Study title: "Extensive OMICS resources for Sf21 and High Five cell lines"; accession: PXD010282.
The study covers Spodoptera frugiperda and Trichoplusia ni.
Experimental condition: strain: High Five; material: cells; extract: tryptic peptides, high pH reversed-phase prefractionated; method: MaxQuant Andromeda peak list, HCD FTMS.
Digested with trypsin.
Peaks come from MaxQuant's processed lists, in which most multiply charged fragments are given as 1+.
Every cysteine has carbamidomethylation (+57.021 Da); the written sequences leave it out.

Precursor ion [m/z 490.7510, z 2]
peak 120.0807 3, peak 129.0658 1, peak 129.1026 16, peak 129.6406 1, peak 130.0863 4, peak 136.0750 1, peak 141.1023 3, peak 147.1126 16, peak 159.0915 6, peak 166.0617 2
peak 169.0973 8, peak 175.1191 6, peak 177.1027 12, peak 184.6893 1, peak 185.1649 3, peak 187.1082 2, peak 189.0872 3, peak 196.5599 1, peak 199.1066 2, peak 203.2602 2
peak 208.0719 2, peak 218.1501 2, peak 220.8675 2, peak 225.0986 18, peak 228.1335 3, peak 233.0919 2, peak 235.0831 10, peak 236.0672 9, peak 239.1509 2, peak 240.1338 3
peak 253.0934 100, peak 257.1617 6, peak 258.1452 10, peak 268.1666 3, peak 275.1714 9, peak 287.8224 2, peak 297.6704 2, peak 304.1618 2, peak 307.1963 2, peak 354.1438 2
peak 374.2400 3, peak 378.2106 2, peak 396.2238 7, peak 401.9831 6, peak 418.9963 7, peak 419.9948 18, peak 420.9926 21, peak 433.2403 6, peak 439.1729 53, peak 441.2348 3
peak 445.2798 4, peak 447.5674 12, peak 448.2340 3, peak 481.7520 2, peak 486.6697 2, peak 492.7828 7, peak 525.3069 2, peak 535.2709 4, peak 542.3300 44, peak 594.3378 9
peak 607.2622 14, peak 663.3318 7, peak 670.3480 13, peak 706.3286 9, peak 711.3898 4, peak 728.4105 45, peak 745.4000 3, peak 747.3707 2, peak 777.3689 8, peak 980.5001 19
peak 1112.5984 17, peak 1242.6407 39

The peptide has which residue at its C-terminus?
K = lysine.

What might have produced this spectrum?
DHWPAVQK
ID confidence: 99%
Not ruled out: none close

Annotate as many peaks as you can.
y1-H2O	129.1026
y1-NH3	130.0863
internal PA-CO	141.1023
y1	147.1126
imm(W)	159.0915
internal PA	169.0973
a2	225.0986
internal VQ	228.1335
b2-H2O	235.0831
b2	253.0934
y2-H2O	257.1617
y2-NH3	258.1452
internal PAV	268.1666
y2	275.1714
y3	374.2400
internal PAVQ	396.2238
y7^2	433.2403
b3	439.1729
y4	445.2798
y5-NH3	525.3069
y5	542.3300
b5	607.2622
b6	706.3286
y6-NH3	711.3898
y6	728.4105
precursor	980.5001